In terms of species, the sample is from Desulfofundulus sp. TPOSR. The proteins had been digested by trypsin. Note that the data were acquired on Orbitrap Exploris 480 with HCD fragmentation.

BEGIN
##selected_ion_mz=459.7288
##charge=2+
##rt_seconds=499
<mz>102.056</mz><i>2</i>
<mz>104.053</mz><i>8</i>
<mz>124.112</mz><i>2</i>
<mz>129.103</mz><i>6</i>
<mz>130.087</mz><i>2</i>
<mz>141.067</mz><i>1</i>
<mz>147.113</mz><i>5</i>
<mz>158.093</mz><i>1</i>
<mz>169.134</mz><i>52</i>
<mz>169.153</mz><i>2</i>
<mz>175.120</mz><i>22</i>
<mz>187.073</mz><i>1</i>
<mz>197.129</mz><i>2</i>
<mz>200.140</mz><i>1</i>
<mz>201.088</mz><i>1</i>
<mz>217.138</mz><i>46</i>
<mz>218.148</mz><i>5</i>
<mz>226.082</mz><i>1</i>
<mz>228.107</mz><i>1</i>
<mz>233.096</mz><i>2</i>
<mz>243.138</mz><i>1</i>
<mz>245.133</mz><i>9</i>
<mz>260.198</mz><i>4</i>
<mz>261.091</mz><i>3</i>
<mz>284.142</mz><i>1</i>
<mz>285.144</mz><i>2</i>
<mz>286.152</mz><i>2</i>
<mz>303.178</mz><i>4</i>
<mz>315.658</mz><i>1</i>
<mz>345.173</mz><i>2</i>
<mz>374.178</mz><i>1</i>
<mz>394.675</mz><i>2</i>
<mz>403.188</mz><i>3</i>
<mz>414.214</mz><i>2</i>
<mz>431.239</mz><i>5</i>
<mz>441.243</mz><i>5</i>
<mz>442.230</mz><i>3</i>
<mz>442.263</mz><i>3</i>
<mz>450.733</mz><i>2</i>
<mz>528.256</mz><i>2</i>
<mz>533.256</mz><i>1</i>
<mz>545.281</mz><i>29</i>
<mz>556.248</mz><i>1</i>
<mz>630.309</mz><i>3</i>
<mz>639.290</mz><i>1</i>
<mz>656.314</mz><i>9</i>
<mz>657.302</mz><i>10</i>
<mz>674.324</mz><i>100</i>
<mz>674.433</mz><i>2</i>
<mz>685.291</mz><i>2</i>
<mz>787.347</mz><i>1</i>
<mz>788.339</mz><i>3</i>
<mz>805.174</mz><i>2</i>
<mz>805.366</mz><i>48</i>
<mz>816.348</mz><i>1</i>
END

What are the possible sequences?
LMENQQR (very strong)

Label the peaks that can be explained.
175.120 is y1, 303.178 is y2, 431.239 is y3, 545.281 is y4, 674.324 is y5, 805.366 is y6, 403.188 is y6++, 245.133 is b2, 374.178 is b3, 158.093 is y1-NH3, 286.152 is y2-NH3, 414.214 is y3-NH3, 528.256 is y4-NH3, 656.314 is y5-H2O, 657.302 is y5-NH3, 788.339 is y6-NH3, 394.675 is y6-NH3++, 217.138 is a2, 233.096 is int(ME-CO), 261.091 is int(ME), 102.056 is imm(E), 104.053 is imm(M)